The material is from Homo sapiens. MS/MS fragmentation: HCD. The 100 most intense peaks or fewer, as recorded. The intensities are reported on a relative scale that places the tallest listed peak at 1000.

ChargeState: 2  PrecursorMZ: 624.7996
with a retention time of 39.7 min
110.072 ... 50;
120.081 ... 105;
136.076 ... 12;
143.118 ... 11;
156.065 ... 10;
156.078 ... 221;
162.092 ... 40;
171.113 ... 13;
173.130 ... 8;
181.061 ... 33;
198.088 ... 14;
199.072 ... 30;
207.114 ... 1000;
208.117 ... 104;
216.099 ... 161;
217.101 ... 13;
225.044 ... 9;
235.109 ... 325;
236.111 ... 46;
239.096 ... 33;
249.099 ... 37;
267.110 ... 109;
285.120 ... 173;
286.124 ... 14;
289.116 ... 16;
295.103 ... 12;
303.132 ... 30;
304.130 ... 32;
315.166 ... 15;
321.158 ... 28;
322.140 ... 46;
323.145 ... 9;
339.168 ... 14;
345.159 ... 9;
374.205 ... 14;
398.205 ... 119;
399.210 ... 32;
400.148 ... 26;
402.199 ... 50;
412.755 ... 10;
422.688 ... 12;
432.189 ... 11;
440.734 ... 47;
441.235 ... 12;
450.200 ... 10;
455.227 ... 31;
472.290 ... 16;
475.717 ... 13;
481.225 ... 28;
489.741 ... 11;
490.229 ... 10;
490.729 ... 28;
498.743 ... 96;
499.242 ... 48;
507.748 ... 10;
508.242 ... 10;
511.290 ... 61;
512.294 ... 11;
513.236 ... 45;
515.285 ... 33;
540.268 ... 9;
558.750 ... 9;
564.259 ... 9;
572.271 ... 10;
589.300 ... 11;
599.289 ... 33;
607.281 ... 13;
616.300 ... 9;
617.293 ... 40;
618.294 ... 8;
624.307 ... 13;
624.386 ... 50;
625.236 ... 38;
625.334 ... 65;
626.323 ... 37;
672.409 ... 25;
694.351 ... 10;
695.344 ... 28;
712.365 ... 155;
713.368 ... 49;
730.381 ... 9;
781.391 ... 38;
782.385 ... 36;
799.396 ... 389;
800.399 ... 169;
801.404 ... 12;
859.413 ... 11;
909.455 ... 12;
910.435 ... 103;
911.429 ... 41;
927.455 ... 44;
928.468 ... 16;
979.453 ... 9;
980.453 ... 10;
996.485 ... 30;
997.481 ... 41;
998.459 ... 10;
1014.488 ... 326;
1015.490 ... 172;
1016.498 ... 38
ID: SFSQSSNLIEH 99%
Source protein: Zinc finger protein 416 (ZNF416, Q9BWM5) | Taxon: Homo sapiens | Neutral mass: 1247.585 Da | Residues the ladder does not order: S1-F2, S6-N7
Matched peaks:
  110.072 Imm-H
  120.081 Imm-F
  156.078 y1
  198.088 int. SQ-H2O
  207.114 a2
  208.117 a2 13C
  216.099 int. SQ
  217.101 int. SQ 13C
  235.109 b2
  236.111 b2 13C
  267.110 y2-H2O
  285.120 y2
  286.124 y2 13C
  289.116 int. SSN
  303.132 int. SQS
  304.130 b3-H2O
  315.166 int. SNL
  322.140 b3
  323.145 b3 13C
  398.205 y3
  399.210 y3 13C
  402.199 int. SSNL
  432.189 b4-H2O
  450.200 b4
  455.227 y8-H2O²⁺
  498.743 y9-H2O²⁺
  499.242 y9-H2O²⁺ 13C
  507.748 y9²⁺
  511.290 y4
  512.294 y4 13C
  572.271 y10-H2O²⁺
  694.351 y6-H2O
  695.344 y6-NH3
  712.365 y6
  713.368 y6 13C
  781.391 y7-H2O
  799.396 y7
  800.399 y7 13C
  801.404 y7 13C2
  910.435 y8-NH3
  927.455 y8
  996.485 y9-H2O
  1014.488 y9
  1015.490 y9 13C
  1016.498 y9 13C2